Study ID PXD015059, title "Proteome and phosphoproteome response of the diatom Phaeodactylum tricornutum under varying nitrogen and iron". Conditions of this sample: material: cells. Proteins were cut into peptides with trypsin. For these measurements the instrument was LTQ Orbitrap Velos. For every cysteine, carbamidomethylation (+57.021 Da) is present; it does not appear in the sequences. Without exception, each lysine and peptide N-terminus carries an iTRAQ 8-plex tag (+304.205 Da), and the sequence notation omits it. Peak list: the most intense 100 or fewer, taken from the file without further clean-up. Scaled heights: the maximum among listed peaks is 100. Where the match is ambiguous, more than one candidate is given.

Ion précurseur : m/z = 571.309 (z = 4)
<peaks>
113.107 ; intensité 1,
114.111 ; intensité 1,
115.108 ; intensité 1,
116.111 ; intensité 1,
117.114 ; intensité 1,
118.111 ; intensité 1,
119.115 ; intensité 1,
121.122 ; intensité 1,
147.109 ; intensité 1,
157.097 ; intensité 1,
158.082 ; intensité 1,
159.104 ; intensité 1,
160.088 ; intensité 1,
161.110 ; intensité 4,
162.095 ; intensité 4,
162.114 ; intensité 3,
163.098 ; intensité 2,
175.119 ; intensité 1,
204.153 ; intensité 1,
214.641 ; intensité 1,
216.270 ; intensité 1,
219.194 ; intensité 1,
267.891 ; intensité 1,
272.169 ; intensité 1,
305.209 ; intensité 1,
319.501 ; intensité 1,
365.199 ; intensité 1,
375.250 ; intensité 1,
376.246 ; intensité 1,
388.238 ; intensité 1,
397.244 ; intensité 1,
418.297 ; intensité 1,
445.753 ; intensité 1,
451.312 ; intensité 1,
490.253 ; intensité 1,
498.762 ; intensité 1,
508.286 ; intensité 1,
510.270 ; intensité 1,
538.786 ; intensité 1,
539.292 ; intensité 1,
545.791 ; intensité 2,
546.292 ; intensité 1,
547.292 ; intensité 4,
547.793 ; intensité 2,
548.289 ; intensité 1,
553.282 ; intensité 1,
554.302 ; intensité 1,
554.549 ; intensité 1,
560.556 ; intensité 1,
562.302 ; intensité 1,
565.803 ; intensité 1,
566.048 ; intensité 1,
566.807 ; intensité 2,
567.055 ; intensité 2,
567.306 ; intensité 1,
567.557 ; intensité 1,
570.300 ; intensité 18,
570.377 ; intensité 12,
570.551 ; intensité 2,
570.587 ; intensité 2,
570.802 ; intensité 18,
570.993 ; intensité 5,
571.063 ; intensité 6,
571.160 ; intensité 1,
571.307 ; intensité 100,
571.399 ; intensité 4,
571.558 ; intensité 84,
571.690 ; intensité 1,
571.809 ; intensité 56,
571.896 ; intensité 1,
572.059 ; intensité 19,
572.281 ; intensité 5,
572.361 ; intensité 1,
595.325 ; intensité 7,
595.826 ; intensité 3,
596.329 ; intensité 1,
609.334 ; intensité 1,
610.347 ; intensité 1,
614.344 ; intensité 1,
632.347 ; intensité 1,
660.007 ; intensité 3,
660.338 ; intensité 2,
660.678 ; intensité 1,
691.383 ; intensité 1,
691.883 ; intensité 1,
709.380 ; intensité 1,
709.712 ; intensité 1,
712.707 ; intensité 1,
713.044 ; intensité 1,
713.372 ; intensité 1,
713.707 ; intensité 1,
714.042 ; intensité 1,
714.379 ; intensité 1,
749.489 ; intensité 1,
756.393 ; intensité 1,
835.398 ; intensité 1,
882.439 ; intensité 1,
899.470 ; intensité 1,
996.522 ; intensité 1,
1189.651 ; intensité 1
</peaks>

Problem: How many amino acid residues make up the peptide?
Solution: It has 18 residues.

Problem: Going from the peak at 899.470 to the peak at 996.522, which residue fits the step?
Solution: Subtraction gives 97.052, which matches the residue mass of proline (P) (97.053).

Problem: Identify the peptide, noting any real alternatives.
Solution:
1) LSNRDEAVPPPSTGERPR, confident

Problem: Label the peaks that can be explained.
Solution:
* 571.307 = prec++++
* 571.558 = prec++++ M+1
* 571.809 = prec++++ M+2
* 572.059 = prec++++ M+3
* 595.325 = b8++
* 547.292 = y10++
* 595.826 = b8++ M+1
* 547.793 = y10++ M+1
* 567.055 = prec-NH3++++
* 566.807 = prec-H2O++++
* 545.791 = b7++
* 538.786 = y10-NH3++
* 121.122 = reporter ion
* 117.114 = reporter ion
* 567.306 = prec-NH3++++ M+1
* 567.557 = prec-NH3++++ M+2
* 596.329 = b8++ M+2
* 510.270 = b6++
* 118.111 = reporter ion
* 115.108 = reporter ion
* 114.111 = reporter ion
* 546.292 = b7++ M+1
* 214.641 = y3++
* 899.470 = y8+
* 113.107 = reporter ion
* 539.292 = y10-NH3++ M+1
* 175.119 = y1+
* 119.115 = reporter ion
* 498.762 = y9++
* 632.347 = y12++
* 116.111 = reporter ion
* 996.522 = y9+
* 418.297 = b1+
* 445.753 = b5++
* 882.439 = y8-NH3+
* 490.253 = y9-NH3++
* 272.169 = y2+
* 388.238 = b4++
* 1189.651 = b8+
* 614.344 = y5+
* 365.199 = y10+++

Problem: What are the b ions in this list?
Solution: b1, b4, b5, b6, b7 and b8.

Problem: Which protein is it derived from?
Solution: W2 domain-containing protein (PHATRDRAFT_44383, B7FTX2), residues 225 to 242.

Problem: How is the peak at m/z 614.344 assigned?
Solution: Ion: y5+. m/z: 614.344. Corresponds to the last 5 residues (GERPR), charge 1+.